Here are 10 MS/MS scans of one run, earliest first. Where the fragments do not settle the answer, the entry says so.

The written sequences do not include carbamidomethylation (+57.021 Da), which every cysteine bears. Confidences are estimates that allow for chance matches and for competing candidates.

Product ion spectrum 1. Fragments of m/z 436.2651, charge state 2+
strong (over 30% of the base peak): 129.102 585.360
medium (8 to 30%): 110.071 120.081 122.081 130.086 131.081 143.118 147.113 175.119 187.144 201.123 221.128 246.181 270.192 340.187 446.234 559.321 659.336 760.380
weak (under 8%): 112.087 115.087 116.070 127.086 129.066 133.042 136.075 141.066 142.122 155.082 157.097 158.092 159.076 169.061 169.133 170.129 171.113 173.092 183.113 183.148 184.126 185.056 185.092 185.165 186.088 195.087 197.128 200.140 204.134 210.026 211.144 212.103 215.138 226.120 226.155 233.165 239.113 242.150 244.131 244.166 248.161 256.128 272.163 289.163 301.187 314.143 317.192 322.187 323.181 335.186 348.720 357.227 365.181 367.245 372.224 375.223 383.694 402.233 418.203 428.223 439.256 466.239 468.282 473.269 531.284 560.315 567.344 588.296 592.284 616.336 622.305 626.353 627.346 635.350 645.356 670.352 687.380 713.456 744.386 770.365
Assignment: unidentified

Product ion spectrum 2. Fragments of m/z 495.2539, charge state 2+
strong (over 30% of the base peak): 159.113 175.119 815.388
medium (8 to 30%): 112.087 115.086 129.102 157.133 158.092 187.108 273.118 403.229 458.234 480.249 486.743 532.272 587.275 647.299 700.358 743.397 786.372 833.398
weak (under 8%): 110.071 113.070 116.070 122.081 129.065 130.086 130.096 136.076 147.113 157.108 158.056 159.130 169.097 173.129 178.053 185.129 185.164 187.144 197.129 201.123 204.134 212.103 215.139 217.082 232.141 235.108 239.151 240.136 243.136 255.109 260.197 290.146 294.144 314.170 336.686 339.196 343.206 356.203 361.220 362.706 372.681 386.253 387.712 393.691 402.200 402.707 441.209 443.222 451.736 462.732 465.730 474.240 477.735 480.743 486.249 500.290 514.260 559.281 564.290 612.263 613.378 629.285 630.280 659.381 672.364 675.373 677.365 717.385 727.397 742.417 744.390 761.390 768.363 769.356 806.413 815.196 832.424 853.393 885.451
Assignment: SVRDEIDR
Certainty: 95%
Mods: none | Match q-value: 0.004 | Residues the ladder does not order: none
Identified fragments: 112.09 R-NH3 immonium, 157.11 y1-H2O, 158.09 y1-NH3, 159.11 a2, 169.10 b2-H2O, 175.12 y1, 187.11 b2, 273.12 y2-NH3, 290.15 y2, 294.14 b5 2+, 343.21 b3, 393.69 y6-NH3 2+, 402.20 y6 2+, 403.23 y3, 441.21 b4-NH3, 443.22 y7-NH3 2+, 451.74 y7 2+, 458.23 b4, 486.25 precursor-H2O 2+, 486.74 precursor-NH3 2+, 514.26 y4-H2O, 532.27 y4, 559.28 a5, 587.28 b5, 629.29 y5-H2O, 647.30 y5, 672.36 a6, 700.36 b6, 786.37 y6-NH3, 815.39 b7

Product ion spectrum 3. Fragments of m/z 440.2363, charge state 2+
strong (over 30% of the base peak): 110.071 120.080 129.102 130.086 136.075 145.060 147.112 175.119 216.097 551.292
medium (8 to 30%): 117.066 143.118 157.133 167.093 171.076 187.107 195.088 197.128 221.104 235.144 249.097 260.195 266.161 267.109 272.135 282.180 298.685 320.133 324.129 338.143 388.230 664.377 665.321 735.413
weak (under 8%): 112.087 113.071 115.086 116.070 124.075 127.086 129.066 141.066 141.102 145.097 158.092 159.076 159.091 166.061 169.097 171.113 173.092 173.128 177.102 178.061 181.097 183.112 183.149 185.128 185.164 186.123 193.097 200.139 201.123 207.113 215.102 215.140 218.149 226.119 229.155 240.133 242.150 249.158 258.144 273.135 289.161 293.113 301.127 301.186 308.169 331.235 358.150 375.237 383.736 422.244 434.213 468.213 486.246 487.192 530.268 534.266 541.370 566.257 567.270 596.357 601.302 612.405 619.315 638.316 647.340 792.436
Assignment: SGAIYVNR
Certainty: 99%
Mods: none | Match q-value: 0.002 | Residues the ladder does not order: none
Identified fragments: 112.09 R-NH3 immonium, 117.07 a2, 136.08 Y immonium, 145.06 b2, 158.09 y1-NH3, 175.12 y1, 216.10 b3, 242.15 internal-GAI, 272.14 y2-NH3, 289.16 y2, 388.23 y3, 534.27 y4-NH3, 551.29 y4, 664.38 y5, 735.41 y6, 792.44 y7

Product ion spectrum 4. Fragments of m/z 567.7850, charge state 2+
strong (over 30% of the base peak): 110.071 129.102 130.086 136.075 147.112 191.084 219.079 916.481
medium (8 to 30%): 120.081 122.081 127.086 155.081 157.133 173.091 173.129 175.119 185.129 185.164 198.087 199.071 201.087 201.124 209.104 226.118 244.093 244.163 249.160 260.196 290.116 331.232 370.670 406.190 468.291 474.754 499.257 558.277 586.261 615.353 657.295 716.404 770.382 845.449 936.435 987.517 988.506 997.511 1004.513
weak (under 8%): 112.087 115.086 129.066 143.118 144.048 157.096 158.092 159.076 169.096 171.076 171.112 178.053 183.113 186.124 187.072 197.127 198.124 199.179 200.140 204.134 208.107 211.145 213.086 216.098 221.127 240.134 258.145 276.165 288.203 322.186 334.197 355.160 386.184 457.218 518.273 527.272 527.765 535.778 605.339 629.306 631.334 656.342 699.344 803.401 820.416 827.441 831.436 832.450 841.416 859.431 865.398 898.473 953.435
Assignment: no reliable match

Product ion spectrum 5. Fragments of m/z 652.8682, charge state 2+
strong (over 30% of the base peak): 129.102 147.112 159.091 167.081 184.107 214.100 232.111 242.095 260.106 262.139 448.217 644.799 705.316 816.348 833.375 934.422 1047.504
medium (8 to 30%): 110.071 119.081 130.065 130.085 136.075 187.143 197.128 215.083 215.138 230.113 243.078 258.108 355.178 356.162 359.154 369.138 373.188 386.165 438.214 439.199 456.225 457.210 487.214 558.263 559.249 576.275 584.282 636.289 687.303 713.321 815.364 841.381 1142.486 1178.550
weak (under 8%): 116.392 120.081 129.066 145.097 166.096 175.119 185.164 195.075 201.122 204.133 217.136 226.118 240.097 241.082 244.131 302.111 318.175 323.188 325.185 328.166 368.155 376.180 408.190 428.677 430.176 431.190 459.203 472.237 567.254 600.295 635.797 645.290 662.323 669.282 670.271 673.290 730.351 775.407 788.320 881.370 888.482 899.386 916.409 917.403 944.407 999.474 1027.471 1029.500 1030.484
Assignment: [-17.0265]-QVVSHGAILVNGK
Certainty: 30%
Next best: other (70%)
Identified fragments: 110.07 H immonium, 129.10 y1-H2O, 130.09 y1-NH3, 147.11 y1, 204.13 y2, 318.18 y3, 645.29 b7-NH3, 662.32 b7, 775.41 b8, 888.48 b9
Likely co-fragmented peptide: QMLTQEQWDK [z=2] - 260.11 b2, 262.14 y2, 373.19 b3, 448.22 y3, 576.28 y4, 705.32 y5, 833.38 y6, 934.42 y7, 1047.50 y8, 1178.55 y9

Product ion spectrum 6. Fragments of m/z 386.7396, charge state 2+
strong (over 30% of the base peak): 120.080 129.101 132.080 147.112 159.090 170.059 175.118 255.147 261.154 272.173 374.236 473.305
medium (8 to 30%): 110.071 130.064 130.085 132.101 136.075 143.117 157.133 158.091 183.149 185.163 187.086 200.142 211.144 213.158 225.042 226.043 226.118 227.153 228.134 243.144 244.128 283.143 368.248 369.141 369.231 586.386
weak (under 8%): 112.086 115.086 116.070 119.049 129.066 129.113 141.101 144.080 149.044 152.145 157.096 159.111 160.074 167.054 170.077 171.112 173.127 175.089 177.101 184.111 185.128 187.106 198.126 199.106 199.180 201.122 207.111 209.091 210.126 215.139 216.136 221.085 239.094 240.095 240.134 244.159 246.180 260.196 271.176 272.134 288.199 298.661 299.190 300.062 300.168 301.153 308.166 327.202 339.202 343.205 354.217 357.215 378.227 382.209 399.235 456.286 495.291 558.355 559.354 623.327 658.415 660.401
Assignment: KNGVINK
Certainty: 65%
Next best: other (35%)
Identified fragments: 129.10 y1-H2O, 130.09 y1-NH3, 147.11 y1, 226.12 b2-NH3, 243.14 b2, 244.13 y2-NH3, 261.15 y2, 272.17 a3, 283.14 b3-NH3, 300.17 b3, 327.20 internal-VIN, 357.22 y3-NH3, 374.24 y3, 378.23 precursor-NH3 2+, 382.21 b4-NH3, 399.24 b4, 456.29 y4-NH3, 473.31 y4, 495.29 b5-NH3

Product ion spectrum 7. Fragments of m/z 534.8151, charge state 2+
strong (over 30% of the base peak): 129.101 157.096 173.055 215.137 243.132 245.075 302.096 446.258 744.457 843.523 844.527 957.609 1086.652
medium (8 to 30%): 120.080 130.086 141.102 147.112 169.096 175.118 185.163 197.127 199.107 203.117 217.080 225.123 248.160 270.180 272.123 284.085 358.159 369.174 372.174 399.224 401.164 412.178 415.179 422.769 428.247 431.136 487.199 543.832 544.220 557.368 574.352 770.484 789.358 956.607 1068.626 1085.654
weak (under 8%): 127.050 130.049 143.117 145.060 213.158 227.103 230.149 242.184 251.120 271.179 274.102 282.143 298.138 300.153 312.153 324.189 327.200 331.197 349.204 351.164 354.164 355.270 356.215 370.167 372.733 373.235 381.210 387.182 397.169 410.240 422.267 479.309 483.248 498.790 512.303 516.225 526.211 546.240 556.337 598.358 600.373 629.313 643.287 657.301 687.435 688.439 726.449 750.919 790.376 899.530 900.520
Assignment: no reliable match

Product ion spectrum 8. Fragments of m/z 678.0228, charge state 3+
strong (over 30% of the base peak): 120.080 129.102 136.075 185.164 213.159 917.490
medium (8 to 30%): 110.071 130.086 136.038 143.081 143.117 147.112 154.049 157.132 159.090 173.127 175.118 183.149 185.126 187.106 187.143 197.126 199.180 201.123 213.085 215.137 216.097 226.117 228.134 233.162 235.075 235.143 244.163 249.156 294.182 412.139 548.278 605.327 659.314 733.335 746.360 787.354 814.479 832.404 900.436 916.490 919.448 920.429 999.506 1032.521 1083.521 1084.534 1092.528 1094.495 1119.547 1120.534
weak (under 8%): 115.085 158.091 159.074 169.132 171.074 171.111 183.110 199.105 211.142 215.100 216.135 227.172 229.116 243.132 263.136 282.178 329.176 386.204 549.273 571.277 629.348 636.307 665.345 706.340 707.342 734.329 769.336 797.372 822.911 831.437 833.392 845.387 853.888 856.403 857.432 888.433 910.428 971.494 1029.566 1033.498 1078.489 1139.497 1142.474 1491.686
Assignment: none found

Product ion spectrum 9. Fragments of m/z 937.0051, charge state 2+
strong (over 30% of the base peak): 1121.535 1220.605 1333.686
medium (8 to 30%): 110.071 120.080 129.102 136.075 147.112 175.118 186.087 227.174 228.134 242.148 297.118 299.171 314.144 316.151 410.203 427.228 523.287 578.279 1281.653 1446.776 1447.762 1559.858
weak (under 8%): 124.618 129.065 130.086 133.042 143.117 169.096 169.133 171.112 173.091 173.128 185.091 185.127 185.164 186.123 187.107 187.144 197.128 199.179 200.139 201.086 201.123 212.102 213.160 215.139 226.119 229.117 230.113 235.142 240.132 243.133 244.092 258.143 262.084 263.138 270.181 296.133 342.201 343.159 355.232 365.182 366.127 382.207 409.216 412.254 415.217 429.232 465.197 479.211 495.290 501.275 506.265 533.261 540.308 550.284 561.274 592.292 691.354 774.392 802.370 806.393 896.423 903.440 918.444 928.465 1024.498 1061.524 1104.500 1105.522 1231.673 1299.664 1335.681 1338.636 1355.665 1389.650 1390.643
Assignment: no confident match

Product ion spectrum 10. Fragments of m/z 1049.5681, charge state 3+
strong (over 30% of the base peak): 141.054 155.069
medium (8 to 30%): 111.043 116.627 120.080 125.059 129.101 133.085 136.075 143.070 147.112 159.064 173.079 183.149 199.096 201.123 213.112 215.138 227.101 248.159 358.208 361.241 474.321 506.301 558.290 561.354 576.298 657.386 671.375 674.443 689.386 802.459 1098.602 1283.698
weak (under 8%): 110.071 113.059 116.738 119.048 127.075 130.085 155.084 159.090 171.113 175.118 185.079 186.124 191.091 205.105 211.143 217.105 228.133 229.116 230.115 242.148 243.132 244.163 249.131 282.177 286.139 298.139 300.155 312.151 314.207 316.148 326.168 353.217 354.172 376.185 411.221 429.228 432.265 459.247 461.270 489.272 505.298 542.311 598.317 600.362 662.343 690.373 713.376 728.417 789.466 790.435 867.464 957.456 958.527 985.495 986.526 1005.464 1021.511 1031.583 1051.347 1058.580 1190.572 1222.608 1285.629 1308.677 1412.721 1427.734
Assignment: ELGVEPLATWVAGALAGVEPEVMGLGPIAATK
Certainty: 85%
Next best: other (15%)
Mods: none | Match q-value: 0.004 | Residues the ladder does not order: E1-L2, V4-V18, P20-V22, M23-L25, P27-A30
Identified fragments: 129.10 y1-H2O, 130.09 y1-NH3, 147.11 y1, 159.09 W immonium, 215.14 a2, 243.13 b2, 248.16 y2, 300.16 b3, 600.36 y6, 657.39 y7, 958.53 y10, 1283.70 y13, 1412.72 y14

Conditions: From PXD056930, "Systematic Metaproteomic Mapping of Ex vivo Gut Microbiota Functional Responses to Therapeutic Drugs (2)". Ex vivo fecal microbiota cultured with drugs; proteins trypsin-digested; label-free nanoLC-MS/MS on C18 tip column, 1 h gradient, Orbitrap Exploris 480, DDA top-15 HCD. Sample details: organism: human gut metagenome; material: feces (ex vivo cultured gut microbiota). enzyme=trypsin. Run on Orbitrap Exploris 480, fragmented with HCD.